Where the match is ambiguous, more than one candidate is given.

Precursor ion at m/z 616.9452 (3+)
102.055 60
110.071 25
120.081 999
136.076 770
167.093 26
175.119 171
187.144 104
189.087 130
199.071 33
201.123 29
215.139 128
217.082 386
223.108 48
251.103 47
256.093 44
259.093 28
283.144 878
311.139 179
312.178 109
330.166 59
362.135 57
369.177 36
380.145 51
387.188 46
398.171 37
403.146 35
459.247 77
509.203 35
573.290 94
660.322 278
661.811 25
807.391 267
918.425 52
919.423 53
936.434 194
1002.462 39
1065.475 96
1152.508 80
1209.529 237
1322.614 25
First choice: FYSEIGSEEFSNFHR, 99%
Mods: none; Theoretical neutral mass: 1847.8115 Da; Matched intensity: 93%; Cleavages seen: 13 of 14; Protein: UDP-glucose:glycoprotein glucosyltransferase 1 (UGGT1, Q9NYU2); Protein positions: 198-212; Protein's organism: Homo sapiens; Neutral mass: 1847.814 Da
Labelled peaks:
120.081 imm F
283.144 a2
136.076 imm Y
217.082 int. SE
660.322 y5
807.391 y6
1209.529 y10
936.434 y7
311.139 b2
175.119 y1
189.087 int. SE-28
312.178 y2
1065.475 y8
573.290 y4
1152.508 y9
459.247 y3
102.055 imm E
330.166 int. SEI
362.135 int. YSE-18
919.423 y7-18 iso1
918.425 y7-18
380.145 int. YSE
223.108 int. YS-28
251.103 int. YS
387.188 int. SEIG
398.171 b3
509.203 b4-18
403.146 int. GSEE
199.071 int. SE-18
259.093 int. EE
110.071 imm H
1322.614 y11
661.811 y11^2+

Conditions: Organism of origin: Homo sapiens. Conditions of this sample: clinical group: histologically normal; time: adult; material: monocytes; extract: basic reversed-phase peptide fractionation; method: basic reversed-phase fractionation, LTQ Orbitrap Velos; fraction: 10. The experiment used HCD for fragmentation.